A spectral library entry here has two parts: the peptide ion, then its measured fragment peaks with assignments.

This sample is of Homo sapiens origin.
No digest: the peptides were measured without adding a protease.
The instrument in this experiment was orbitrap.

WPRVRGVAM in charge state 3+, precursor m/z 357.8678
86.097 ... 54%, 88.076 ... 3%, 102.056 ... 1%, 104.053 ... 26% [immonium M], 118.087 ... 1%, 120.081 ... 5%, 129.103 ... 2%, 130.065 ... 5%, 132.081 ... 16%, 132.102 ... 12%,
133.032 ... 13%, 150.059 ... 28% [y1+], 159.092 ... 29% [immonium W], 170.060 ... 37%, 173.093 ... 1%, 199.181 ... 59%, 206.118 ... 5%, 208.535 ... 1%, 208.547 ... 1%, 208.723 ... 3%,
208.770 ... 3%, 209.510 ... 1%, 209.519 ... 2%, 221.096 ... 3% [y2+], 227.176 ... 23%, 245.187 ... 8%, 250.656 ... 2%, 254.161 ... 2%, 269.498 ... 2%, 323.149 ... 3%,
336.525 ... 1%, 354.209 ... 1%, 362.722 ... 3%, 368.733 ... 2%, 425.762 ... 8%, 426.255 ... 10% [b7++], 448.277 ... 3%, 470.266 ... 2%, 708.460 ... 5%, 735.407 ... 4% [b6-NH3+],
752.433 ... 13% [b6+], 754.468 ... 5%, 754.471 ... 8%, 789.453 ... 3%, 806.478 ... 19%, 823.506 ... 41%, 834.475 ... 14% [b7-NH3+], 837.506 ... 12%, 877.516 ... 37%, 885.505 ... 4%,
885.509 ... 100% [y8+], 894.543 ... 96% [a8+], 905.511 ... 22% [b8-NH3+], 911.541 ... 15%, 922.538 ... 27% [b8+], 939.534 ... 21%, 940.516 ... 16%, 957.612 ... 7%, 965.579 ... 11%, 989.532 ... 2%,
1006.557 ... 25%, 1023.586 ... 16%, 1054.559 ... 3%, 1070.694 ... 13%
Confidence: 0.99

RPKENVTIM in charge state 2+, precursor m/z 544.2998
84.045 ... 10% [immonium E-H2O], 84.081 ... 12% [immonium K-NH3], 86.097 ... 67% [immonium L/I], 117.103 ... 9%, 126.055 ... 45%, 129.066 ... 6%, 129.103 ... 22%, 132.102 ... 7%, 138.055 ... 29%, 150.059 ... 21% [y1+],
168.066 ... 11%, 187.072 ... 8%, 187.145 ... 19%, 204.087 ... 44%, 209.027 ... 7%, 215.139 ... 13%, 228.135 ... 14%, 246.146 ... 8%, 254.163 ... 8% [b2+], 263.143 ... 14% [y2+],
282.146 ... 9%, 300.156 ... 6%, 315.130 ... 8%, 330.203 ... 11%, 339.167 ... 30%, 371.145 ... 14%, 381.718 ... 6%, 382.210 ... 7%, 400.219 ... 14%, 404.727 ... 6%,
410.204 ... 22%, 428.215 ... 18%, 527.283 ... 18%, 612.299 ... 11%, 625.341 ... 13% [b5+], 630.358 ... 10%, 683.336 ... 21%, 696.416 ... 39% [a6+], 708.379 ... 9%, 724.410 ... 23% [b6+],
726.388 ... 17%, 754.373 ... 16%, 759.399 ... 6%, 781.435 ... 6%, 790.420 ... 16%, 792.475 ... 9%, 797.466 ... 63% [a7+], 807.448 ... 90% [b7-H2O+], 809.500 ... 15%, 821.460 ... 8%,
825.458 ... 72% [b7+], 858.478 ... 29%, 860.448 ... 56%, 875.511 ... 9%, 885.469 ... 26%, 892.538 ... 29%, 910.548 ... 59% [a8+], 920.533 ... 33% [b8-H2O+], 938.541 ... 38% [b8+], 940.534 ... 12%,
952.485 ... 6%, 970.493 ... 8%, 1087.581 ... 33%, 1087.595 ... 100% [precursor+]
Confidence: 0.98

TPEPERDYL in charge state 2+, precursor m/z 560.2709
84.045 ... 4% [immonium E-H2O], 84.082 ... 5%, 86.097 ... 14% [immonium L/I], 102.056 ... 10% [immonium E], 118.087 ... 4%, 120.081 ... 1%, 129.103 ... 5%, 132.103 ... 6% [y1+], 136.076 ... 9% [immonium Y], 155.082 ... 4%,
157.134 ... 2%, 171.113 ... 15% [a2+], 181.098 ... 2% [b2-H2O+], 183.114 ... 1%, 199.108 ... 23% [b2+], 199.181 ... 1%, 201.124 ... 1%, 209.081 ... 4%, 209.094 ... 2% [internal PE-H2O], 227.103 ... 15% [internal PE],
227.176 ... 1%, 229.119 ... 7%, 270.183 ... 7%, 305.161 ... 2%, 310.141 ... 2% [b3-H2O+], 328.152 ... 6% [b3+], 334.165 ... 1%, 396.698 ... 4% [y6++], 399.497 ... 1%, 413.193 ... 1% [b7++],
446.281 ... 2%, 460.279 ... 2%, 480.725 ... 4%, 495.224 ... 1%, 498.235 ... 1% [internal PERD], 501.242 ... 1%, 504.244 ... 2%, 519.336 ... 1%, 551.267 ... 2% [precursor-H2O++], 551.804 ... 2%,
566.292 ... 2% [y4+], 609.265 ... 2%, 693.792 ... 2%, 695.333 ... 1% [y5+], 792.391 ... 100% [y6+], 875.468 ... 2%, 903.423 ... 7% [y7-H2O+], 921.434 ... 25% [y7+], 937.384 ... 2%, 972.561 ... 10%,
1000.474 ... 4% [y8-H2O+], 1018.490 ... 30% [y8+], 1018.654 ... 2%, 1119.541 ... 6% [precursor+], 1119.631 ... 62%, 1120.807 ... 2%
Confidence: 0.99